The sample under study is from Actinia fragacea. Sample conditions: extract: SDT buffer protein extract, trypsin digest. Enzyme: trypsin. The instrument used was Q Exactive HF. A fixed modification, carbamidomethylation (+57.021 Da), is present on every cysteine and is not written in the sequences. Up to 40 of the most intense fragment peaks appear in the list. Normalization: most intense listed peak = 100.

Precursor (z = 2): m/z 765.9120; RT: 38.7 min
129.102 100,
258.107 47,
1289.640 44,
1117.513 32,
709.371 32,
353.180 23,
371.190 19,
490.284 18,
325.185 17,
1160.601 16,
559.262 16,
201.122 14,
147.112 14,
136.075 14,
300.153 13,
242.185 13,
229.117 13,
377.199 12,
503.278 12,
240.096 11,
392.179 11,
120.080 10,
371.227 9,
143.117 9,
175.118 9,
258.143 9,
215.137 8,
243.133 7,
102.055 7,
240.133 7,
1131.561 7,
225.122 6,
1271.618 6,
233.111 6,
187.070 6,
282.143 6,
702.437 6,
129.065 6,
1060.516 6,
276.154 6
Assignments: 129.102: y1-H2O; 1289.640: y11; 709.371: y12++; 490.284: y4; 1160.601: y10; 147.112: y1; 242.185: b2; 377.199: y3; 371.227: b3; 258.143: y2-H2O; 102.055: Imm-E; 1271.618: y11-H2O; 702.437: y6; 276.154: y2
Candidate sequences: {"IKEEDDVLVLTEK": "90%"}
Modified residues: none
Elemental formula: C67H115N15O25
Monoisotopic mass: 1529.8189 Da
Matched intensity: 47%
Bonds covered: 8 of 12
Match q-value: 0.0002
Source protein: Protein disulfide-isomerase (LOC116295368, A0A6P8I2E5)
Position in protein: 20-32
Peptide ends: one end was not made by the enzyme
Order not fixed by the main ion series: E4-V7, L8-V9